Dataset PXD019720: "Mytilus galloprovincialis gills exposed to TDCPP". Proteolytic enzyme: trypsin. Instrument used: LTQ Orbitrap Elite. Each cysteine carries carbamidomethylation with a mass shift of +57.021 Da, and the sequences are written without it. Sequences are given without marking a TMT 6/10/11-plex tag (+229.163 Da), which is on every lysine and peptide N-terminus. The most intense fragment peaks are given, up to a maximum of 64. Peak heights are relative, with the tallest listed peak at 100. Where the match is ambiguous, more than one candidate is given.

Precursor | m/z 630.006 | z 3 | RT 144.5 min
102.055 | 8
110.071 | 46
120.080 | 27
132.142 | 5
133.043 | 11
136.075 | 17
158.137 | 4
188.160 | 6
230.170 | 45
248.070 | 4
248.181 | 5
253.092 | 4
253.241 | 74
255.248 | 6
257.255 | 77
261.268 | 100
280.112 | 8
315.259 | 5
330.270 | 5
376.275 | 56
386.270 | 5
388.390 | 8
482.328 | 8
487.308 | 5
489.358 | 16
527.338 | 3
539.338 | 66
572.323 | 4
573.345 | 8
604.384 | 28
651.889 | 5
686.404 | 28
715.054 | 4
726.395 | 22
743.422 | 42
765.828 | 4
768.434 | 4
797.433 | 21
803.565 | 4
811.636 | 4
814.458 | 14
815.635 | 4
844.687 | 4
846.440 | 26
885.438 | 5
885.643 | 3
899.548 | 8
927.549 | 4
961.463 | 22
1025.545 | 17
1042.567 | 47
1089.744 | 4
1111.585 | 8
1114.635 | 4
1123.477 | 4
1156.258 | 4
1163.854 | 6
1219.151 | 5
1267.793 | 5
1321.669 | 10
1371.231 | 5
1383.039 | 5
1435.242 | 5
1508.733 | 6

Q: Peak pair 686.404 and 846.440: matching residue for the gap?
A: Difference 160.036, in line with cysteine (C) with carbamidomethylation (residue mass 160.031).

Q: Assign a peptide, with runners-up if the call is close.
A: RLEDALDCFYK - almost certain, 99%

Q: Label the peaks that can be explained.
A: 102.055 -> imm. E; 120.080 -> imm. F; 133.043 -> imm. C(cam); 136.075 -> imm. Y; 230.170 -> tag ion; 376.275 -> y1; 386.270 -> b1; 482.328 -> b2-NH3; 539.338 -> y2; 686.404 -> y3; 726.395 -> b4-NH3; 743.422 -> b4; 797.433 -> b5-NH3; 814.458 -> b5; 846.440 -> y4; 899.548 -> a6; 927.549 -> b6; 961.463 -> y5; 1025.545 -> b7-NH3; 1042.567 -> b7